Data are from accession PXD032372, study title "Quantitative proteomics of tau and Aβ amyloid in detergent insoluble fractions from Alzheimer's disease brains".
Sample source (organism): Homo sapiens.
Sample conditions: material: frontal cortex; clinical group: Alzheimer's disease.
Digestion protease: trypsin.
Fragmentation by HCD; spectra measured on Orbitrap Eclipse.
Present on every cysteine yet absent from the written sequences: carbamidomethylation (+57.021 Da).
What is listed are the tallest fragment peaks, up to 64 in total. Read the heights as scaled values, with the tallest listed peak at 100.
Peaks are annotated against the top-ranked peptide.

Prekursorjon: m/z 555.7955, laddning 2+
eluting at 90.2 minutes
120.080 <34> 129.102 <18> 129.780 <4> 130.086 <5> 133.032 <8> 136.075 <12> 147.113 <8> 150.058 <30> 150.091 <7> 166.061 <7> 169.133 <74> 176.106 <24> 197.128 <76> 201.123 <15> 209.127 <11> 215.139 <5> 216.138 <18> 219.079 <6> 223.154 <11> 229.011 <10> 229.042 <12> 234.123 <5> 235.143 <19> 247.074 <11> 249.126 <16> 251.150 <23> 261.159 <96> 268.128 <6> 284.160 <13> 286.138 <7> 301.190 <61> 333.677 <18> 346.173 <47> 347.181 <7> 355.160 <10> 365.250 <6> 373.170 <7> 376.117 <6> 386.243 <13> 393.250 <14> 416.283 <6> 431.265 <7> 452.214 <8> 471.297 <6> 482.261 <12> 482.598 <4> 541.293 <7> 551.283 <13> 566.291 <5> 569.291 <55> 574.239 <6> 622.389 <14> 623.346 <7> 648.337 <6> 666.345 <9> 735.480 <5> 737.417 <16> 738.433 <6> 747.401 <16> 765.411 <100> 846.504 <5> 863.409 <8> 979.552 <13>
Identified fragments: y1 150.06, y2 249.13, b3-H2O 268.13, internal SPV 284.16, b3 286.14, y3 346.17, b4-H2O 355.16, b4 373.17, internal PVPV 393.25, b5-H2O 452.21, internal PTSPV 482.26, a6 541.29, b6-H2O 551.28, b6 569.29, b7-H2O 648.34, b7 666.35, a8 737.42, b8-H2O 747.40, b8 765.41
Peptide: SPTSPVPVPVM, probability 99%
Molecular formula: C50H83N11O15S | Monoisotopic mass: 1109.5791 Da | Mass error: -2.4 ppm | Explained intensity: 35% | Bonds covered: 7 of 10 | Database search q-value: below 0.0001 | Source protein: Protein kinase C gamma type (PRKCG, P05129) | Residues: 687-697 | Organism: Homo sapiens | Order not shown by the fragments: S1-T3, P5-V6